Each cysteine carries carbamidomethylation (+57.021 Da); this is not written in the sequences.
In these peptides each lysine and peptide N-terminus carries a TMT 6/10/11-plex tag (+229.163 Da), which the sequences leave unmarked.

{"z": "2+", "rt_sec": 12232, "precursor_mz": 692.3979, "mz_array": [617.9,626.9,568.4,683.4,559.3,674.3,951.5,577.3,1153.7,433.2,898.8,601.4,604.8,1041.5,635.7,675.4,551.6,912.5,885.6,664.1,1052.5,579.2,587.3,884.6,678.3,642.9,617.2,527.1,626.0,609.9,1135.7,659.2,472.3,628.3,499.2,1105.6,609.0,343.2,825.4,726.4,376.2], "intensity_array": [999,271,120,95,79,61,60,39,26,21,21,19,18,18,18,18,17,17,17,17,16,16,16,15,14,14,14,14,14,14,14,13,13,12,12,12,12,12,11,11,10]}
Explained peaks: 433.2: y4, 951.5: b7, 1153.7: b9 +TT, 683.4: precursor-H2O++
Candidate peptides:
1) LEEGPPVTTVL, 0.90
Mods: only the fixed ones
Molecular formula: C60[13C]4H107N12[15N]O20
Calculated mass: 1382.7860 Da
Backbone bonds with an ion: 2 of 10
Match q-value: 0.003
Termini: one end was not made by the enzyme
Order not fixed by the main ion series: L1-V7, V10-L11

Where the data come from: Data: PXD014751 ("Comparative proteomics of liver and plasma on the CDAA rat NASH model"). The sample under study is from Rattus norvegicus. Experimental condition: strain: Han Wistar (RjHan:WI); time: 12 weeks on diet; diet: CDAA and CSAA animals mixed in one TMT plex. Proteins were cut into peptides with trypsin. Spectra were acquired by CID fragmentation; the instrument was Orbitrap Fusion Lumos. Expect fragment mass errors of up to 0.5 m/z.